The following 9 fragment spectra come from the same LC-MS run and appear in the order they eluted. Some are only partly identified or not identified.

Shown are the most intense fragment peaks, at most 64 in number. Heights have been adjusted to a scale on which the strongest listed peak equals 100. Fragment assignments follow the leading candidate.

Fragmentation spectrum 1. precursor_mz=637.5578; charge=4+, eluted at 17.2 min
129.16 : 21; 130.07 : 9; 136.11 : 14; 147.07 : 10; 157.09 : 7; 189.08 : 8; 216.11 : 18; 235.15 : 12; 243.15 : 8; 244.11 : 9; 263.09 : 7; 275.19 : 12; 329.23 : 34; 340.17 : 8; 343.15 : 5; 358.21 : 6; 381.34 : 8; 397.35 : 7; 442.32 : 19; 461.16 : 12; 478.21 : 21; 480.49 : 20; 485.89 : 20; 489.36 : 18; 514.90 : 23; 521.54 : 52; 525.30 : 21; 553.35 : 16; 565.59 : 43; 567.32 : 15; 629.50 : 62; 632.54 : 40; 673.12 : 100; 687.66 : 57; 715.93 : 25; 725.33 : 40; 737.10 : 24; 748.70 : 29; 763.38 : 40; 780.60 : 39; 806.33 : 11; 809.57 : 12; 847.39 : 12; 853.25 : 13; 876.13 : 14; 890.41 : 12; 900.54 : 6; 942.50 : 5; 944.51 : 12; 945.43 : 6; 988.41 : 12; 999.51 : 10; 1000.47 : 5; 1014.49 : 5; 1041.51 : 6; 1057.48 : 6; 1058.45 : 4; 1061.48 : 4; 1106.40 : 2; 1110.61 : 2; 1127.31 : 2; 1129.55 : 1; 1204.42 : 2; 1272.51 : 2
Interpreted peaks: 329.23 [y3 +GPR]; 340.17 [y6++ +PRP]; 565.59 [y10++]; 629.50 [y11++ +Q]; 673.12 [y12++ +S]; 737.10 [y13++ +Q]; 780.60 [y14++ +S]; 189.08 [b2 +TS]; 988.41 [b8]; 157.09 [y1-H2O]; 381.34 [b7-H3PO4++]; 890.41 [b8-H3PO4]; 1057.48 [b9-H2O]; 489.36 [b9-H3PO4++]; 553.35 [b10-H3PO4++]; 1272.51 [b11-H2O]; 567.32 [a5]; 514.90 [y9++ or y14-H2O+++]; 136.11 [immonium Y]; 1058.45 [b9-H2O 13C]
Best match: TSSRYS[Phospho]PESQSQTVLHPRPGPR
Conf.: leaning, 70%
Other contenders: TSSRY[Phospho]SPESQSQTVLHPRPGPR [doubtful, 20%]; TSS[Phospho]RYSPESQSQTVLHPRPGPR [doubtful, 5%]
Organism: Mus musculus

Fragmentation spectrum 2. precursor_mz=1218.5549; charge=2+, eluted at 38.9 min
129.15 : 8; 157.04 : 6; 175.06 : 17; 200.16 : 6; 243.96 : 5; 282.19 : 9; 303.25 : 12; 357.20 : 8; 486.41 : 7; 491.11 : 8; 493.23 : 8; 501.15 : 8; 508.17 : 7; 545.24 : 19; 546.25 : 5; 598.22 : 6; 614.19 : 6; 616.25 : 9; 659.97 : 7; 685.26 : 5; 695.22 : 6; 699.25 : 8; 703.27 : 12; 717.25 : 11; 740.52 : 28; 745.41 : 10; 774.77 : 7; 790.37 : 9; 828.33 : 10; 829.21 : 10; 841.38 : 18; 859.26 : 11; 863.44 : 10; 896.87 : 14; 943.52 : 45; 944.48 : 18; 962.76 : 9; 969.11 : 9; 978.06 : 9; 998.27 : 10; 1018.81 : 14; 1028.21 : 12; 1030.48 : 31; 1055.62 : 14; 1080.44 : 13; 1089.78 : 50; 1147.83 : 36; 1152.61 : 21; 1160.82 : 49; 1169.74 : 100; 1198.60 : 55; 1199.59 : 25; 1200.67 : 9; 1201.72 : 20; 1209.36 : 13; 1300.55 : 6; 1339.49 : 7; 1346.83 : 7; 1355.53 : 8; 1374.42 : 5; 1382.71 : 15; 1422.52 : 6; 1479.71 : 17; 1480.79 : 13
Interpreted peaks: 175.06 [y1 +R]; 303.25 [y3 +GA]; 545.24 [y5 +NQ]; 745.41 [y7 +SL]; 943.52 [y9 +PT]; 1030.48 [y10 +S]; 1198.60 [y12 +PA]; 1382.71 [y14 +PS]; 1479.71 [y15 +P]; 740.52 [y15++]; 1147.83 [y23++]; 616.25 [b7]; 703.27 [b8 +S]; 790.37 [b9 +S]; 157.04 [y1-H2O]; 828.33 [y8-H2O]; 774.77 [y16-H3PO4++]; 598.22 [b7-H2O]; 685.26 [b8-H2O]; 859.26 [b10-H3PO4]; 501.15 [a6]; 1169.74 [precursor-H3PO4++]; 1209.36 [precursor-H2O++]; 546.25 [y5 13C]; 944.48 [y9 13C]; 1199.59 [y12 13C]; 1480.79 [y15 13C]
Best match: AAPTTSSSSS[Phospho]PPSPASPTSLNQGAR
Conf.: fairly confident, 95%
Mods: phosphorylation on S10; Precursor error: -0.5 ppm; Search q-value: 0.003; Residues whose order the peaks leave open: P3-S7, P12-S13, P14-A15, P17-T18, S19-L20, N21-Q22, G23-A24

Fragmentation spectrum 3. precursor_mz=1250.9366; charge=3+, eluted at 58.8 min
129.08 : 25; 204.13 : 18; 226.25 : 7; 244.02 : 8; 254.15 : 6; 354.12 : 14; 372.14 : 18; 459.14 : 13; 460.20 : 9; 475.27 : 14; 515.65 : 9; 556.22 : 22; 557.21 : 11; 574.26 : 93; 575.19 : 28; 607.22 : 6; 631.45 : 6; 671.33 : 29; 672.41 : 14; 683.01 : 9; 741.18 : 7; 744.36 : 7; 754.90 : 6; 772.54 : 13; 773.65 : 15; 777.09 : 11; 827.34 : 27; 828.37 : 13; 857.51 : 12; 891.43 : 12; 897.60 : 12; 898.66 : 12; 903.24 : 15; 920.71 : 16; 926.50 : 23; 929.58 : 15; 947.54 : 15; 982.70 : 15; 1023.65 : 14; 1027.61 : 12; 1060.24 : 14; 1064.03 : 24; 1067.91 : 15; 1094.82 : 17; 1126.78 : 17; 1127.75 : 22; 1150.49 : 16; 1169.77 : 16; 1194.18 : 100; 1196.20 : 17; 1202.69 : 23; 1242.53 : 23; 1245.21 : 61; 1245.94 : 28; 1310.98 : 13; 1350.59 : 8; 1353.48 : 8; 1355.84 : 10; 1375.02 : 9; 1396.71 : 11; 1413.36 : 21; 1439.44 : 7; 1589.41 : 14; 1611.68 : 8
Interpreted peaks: 204.13 [y2 +GK]; 1439.44 [y12]; 947.54 [y16++]; 1413.36 [y25++]; 1589.41 [y29++]; 372.14 [b4]; 459.14 [b5 +S]; 574.26 [b6 +D]; 671.33 [b7 +P]; 827.34 [b9 +GV]; 926.50 [b10 +V]; 929.58 [b19++]; 129.08 [y1-H2O]; 226.25 [b3-NH3]; 354.12 [b4-H2O]; 556.22 [b6-H2O]; 1242.53 [a13]; 1027.61 [b11 or y28+++]; 1245.21 [precursor-H2O+++]; 828.37 [b9 13C]
Best match: GGKESDPGVVTQDVNTTTAVLQNENEYMTPVR[Deamidated]DGK
Conf.: tentative, 45%
Other contenders: GGKESDPGVVTQDVNTTTAVLQNEN[Deamidated]EYMTPVRDGK [doubtful, 5%]

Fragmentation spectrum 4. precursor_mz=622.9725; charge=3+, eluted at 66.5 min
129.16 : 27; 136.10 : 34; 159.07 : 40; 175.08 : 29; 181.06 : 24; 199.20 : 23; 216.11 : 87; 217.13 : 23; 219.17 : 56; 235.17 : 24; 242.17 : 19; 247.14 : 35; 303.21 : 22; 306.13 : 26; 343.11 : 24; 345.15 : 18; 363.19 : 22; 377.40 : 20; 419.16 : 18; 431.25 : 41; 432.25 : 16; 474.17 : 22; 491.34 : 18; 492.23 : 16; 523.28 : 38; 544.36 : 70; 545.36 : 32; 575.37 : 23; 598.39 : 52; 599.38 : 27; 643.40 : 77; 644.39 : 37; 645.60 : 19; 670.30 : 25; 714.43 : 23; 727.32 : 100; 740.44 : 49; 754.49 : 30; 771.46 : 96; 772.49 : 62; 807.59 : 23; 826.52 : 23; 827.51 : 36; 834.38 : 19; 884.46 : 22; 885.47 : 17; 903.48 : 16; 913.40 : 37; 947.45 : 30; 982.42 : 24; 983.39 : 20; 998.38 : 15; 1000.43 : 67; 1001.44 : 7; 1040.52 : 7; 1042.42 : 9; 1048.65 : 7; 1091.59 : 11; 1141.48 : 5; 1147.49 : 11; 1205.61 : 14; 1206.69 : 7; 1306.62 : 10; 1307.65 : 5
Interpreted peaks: 175.08 [y1 +R]; 303.21 [y2 +Q]; 431.25 [y3 +Q]; 216.11 [y3++]; 544.36 [y4 +L]; 643.40 [y5 +V]; 771.46 [y6 +Q]; 884.46 [y7 +I]; 982.42 [b8]; 343.11 [b3-NH3]; 474.17 [b4-NH3]; 432.25 [y3 13C]; 545.36 [y4 13C]; 644.39 [y5 13C]; 772.49 [y6 13C]
Best match: QCQMFTDQIQVLQQR picked at isotope +1
Conf.: confident, 99%
Mods: none; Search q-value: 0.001; Organism: Mus musculus; Residues whose order the peaks leave open: Q1-Q8

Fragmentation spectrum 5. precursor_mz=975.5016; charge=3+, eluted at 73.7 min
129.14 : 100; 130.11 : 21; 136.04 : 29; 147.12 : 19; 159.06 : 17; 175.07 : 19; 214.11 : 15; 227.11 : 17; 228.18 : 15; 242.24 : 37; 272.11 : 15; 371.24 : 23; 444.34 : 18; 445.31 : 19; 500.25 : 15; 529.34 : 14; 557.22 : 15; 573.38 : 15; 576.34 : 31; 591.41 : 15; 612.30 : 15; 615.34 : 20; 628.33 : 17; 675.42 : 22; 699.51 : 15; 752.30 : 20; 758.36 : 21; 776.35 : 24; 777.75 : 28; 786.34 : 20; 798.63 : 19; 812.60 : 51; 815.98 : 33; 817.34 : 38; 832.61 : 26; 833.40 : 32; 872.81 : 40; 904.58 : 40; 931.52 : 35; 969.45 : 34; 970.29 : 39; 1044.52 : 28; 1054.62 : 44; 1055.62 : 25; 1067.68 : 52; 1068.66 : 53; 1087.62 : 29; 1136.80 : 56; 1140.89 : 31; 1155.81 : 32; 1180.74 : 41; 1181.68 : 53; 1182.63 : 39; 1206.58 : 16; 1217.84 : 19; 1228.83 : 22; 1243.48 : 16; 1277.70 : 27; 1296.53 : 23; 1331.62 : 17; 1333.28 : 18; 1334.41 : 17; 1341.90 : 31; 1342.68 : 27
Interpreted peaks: 147.12 [y1 +K]; 445.31 [y4 +GLK]; 576.34 [y5 +M]; 675.42 [y6 +V]; 904.58 [y8 +QT]; 1067.68 [y9 +Y]; 1180.74 [y10 +L]; 1341.90 [y23++]; 242.24 [b2 +LK]; 371.24 [b3 +E]; 500.25 [b4 +E]; 615.34 [b5 +D]; 817.34 [b7 +MA]; 1044.52 [b9 +LN]; 573.38 [b10++ +T]; 815.98 [b14++]; 872.81 [b15++ +I]; 129.14 [y1-H2O]; 969.45 [precursor-H2O+++]; 136.04 [immonium Y]
Best match: LKEEDMALNTQQDNILYQTVMGLKK picked at isotope +1
Conf.: tentative, 55%
Other contenders: LKEEDMALNTQQ[Deamidated]DNILYQTVMGLKK [doubtful, 10%]; LKEEDMALNTQ[Deamidated]QDNILYQTVMGLKK [doubtful, 10%]; LKEEDMALNTQQDN[Deamidated]ILYQTVMGLKK [doubtful, 5%]
Organism: Mus musculus

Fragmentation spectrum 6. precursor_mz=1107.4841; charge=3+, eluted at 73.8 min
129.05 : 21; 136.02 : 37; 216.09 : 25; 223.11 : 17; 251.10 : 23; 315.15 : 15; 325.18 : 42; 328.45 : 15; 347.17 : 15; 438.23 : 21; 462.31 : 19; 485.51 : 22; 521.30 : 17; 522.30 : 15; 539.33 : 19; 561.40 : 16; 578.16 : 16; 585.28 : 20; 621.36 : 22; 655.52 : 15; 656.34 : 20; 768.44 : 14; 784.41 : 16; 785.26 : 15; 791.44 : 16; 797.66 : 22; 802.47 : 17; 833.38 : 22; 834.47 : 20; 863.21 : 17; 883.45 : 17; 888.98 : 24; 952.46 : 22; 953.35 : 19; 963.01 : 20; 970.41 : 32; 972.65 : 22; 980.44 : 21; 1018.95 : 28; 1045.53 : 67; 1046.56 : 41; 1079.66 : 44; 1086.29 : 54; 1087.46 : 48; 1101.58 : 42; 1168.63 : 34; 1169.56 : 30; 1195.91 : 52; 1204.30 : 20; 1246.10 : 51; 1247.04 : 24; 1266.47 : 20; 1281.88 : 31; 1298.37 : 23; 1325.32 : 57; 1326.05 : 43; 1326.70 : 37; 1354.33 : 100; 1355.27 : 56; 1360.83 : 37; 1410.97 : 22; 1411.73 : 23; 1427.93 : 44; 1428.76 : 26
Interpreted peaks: 347.17 [y3 +TAR]; 462.31 [y4 +D]; 561.40 [y5 +V]; 802.47 [y7 +QL]; 1266.47 [y11]; 888.98 [y15++]; 1079.66 [y18++ +AYF]; 1326.05 [y23++]; 1354.33 [y24++ +G]; 1427.93 [y25++ +F]; 952.46 [y25+++]; 251.10 [b2 +YS]; 970.41 [b17++]; 656.34 [y6-H2O]; 1018.95 [b18-H2O++]; 223.11 [a2]; 438.23 [a4]; 585.28 [a5]; 784.41 [b8 or y7-H2O]; 1101.58 [precursor-H2O+++]; 136.02 [immonium Y]
Best match: YSSQFGGGSQ[Deamidated]YAYFHEEDETSFQLVDTAR
Conf.: doubtful, 35%
Other contenders: YSSQ[Deamidated]FGGGSQYAYFHEEDETSFQLVDTAR [doubtful, 25%]; YSSQFGGGSQYAYFHEEDETSFQLVDTAR picked at isotope +1 [doubtful, 20%]

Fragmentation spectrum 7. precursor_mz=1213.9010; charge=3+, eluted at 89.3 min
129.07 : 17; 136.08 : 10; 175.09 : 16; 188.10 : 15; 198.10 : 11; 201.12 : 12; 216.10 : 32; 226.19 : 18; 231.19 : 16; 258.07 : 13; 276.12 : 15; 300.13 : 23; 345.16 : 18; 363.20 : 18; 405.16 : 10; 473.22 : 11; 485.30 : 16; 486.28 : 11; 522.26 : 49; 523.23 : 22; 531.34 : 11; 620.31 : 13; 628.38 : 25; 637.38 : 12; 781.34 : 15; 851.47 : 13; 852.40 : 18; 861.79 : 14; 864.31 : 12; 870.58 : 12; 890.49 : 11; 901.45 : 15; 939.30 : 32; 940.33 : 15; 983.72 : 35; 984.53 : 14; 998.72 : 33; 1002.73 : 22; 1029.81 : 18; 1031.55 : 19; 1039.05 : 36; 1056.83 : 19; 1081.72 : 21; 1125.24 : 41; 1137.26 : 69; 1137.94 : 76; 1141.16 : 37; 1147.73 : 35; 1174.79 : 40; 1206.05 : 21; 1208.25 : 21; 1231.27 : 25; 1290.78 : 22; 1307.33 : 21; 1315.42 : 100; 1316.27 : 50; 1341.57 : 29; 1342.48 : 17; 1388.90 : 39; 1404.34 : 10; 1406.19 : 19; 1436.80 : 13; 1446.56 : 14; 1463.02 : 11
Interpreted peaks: 781.34 [y7]; 852.40 [y8 +A]; 939.30 [y9 +S]; 1436.80 [y14]; 1002.73 [y20++]; 1081.72 [y22++ +SA]; 1125.24 [y23++ +S]; 1174.79 [y24++ +V]; 1231.27 [y25++ +L]; 1315.42 [y27++ +PA]; 1388.90 [y28++ +F]; 1446.56 [y29++ +D]; 216.10 [b2 +NT]; 363.20 [b3 +F]; 620.31 [b5 +QE]; 864.31 [b7 +ED]; 129.07 [y1-H2O]; 345.16 [b3-H2O]; 473.22 [b4-H2O]; 188.10 [a2]; 1208.25 [precursor-H2O+++]; 940.33 [y9 13C]
Best match: NTFQEEDFPALVSSAPKPSSAPSSLISAWNSGCSK
Conf.: fairly confident, 90%
Mods: none; Precursor error: -10.6 ppm; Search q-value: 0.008; Organism: Mus musculus; Residues whose order the peaks leave open: N1-T2, Q4-E5, P9-A10, S14-A15, P16-A21, P22-I26, W29-K35

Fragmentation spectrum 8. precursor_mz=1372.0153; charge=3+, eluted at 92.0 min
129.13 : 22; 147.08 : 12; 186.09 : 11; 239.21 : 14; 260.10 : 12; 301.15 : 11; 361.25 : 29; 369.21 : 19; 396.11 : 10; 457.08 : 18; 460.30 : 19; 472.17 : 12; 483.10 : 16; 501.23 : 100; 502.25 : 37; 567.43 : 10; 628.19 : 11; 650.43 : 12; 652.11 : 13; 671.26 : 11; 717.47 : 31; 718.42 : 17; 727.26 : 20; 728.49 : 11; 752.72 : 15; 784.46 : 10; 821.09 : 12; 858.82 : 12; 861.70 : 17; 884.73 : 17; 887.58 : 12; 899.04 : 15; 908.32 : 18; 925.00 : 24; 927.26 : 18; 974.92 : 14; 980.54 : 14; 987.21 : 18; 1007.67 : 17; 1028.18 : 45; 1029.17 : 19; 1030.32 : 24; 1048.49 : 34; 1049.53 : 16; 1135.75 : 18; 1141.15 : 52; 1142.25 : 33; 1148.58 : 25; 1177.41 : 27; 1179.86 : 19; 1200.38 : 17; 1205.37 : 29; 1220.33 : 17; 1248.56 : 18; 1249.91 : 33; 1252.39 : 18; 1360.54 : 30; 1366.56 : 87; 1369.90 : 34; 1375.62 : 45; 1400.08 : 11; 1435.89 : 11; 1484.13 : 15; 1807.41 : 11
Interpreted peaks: 147.08 [y1 +K]; 260.10 [y2 +I]; 361.25 [y3 +T]; 460.30 [y4 +V]; 717.47 [y7 +GTV]; 1048.49 [y10 +SED]; 1375.62 [y13 +EVV]; 1028.18 [y19++]; 1141.15 [y21++ +PE]; 1220.33 [y23++ +SA]; 1435.89 [y28++]; 186.09 [b2 +GK]; 501.23 [b5 +AED]; 727.26 [b7 +PE]; 784.46 [b8 +G]; 1030.32 [b21++]; 1369.90 [b27++]; 1484.13 [b29++ +EV]; 239.21 [b3-H2O]; 369.21 [b4-NH3]; 129.13 [y1-H2O or b3++]; 502.25 [b5 13C]; 718.42 [y7 13C]; 1049.53 [y10 13C]
Best match: GKAEDPEGTTEQETGGSSAPEPLEVIKEVVSEDGTVVTIK picked at isotope +1
Conf.: leaning, 80%
Other contenders: GKAEDPEGTTEQ[Deamidated]ETGGSSAPEPLEVIKEVVSEDGTVVTIK [doubtful, 10%]
Organism: Mus musculus

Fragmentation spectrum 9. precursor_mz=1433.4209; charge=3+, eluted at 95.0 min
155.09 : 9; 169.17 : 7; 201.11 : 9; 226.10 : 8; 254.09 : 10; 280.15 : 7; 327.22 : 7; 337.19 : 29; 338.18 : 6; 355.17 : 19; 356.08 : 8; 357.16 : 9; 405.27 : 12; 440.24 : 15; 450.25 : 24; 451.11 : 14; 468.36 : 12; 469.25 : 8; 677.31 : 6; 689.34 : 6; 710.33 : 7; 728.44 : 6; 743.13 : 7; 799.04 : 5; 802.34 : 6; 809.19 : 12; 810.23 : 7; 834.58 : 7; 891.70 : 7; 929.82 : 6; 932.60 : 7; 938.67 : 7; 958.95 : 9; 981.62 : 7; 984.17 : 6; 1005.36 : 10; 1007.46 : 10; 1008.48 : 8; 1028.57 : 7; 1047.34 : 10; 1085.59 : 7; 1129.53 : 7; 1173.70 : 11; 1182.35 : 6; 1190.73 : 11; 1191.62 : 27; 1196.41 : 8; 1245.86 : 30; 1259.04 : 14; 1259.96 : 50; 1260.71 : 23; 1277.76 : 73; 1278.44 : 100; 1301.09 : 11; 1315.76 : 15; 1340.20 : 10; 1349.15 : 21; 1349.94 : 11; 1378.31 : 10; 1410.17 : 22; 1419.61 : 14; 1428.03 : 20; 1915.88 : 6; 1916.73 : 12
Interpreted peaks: 809.19 [y14++]; 1007.46 [y18++]; 802.34 [y21+++ +YVE]; 1190.73 [y31+++]; 1915.88 [y33++ +PY]; 1277.76 [y33+++]; 1349.15 [y35+++ +TI]; 155.09 [b2 +GP]; 355.17 [b4 +VT]; 468.36 [b5 +I]; 728.44 [b7 +PY]; 938.67 [b9 +PL]; 1085.59 [b10 +F]; 689.34 [y6-NH3]; 1028.57 [y9-H2O]; 337.19 [b4-H2O]; 450.25 [b5-H2O]; 327.22 [a4]; 254.09 [b3 or y2-H2O]
Best match: GPVTIPYPLFQSHVEDLYVEGLPEGIPFRRPSTYGIPR picked at isotope +1
Conf.: fairly confident, 90%
Mods: none; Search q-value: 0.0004; Organism: Mus musculus; Residues whose order the peaks leave open: G1-P2, P6-Y7, P8-L9, Q11-L17, Y18-E20, G21-E24, G25-R38

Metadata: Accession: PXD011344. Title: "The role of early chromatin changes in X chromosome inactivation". Species sampled: Mus musculus. The sample: strain: TX1072 female embryonic stem cell line or derived clone; material: embryonic stem cell nuclear extract; extract: anti-FLAG immunoprecipitation, on-bead digest. Protein cleavage by trypsin. Acquisition: HCD on Orbitrap Fusion. Fragment tolerance: 0.5 m/z.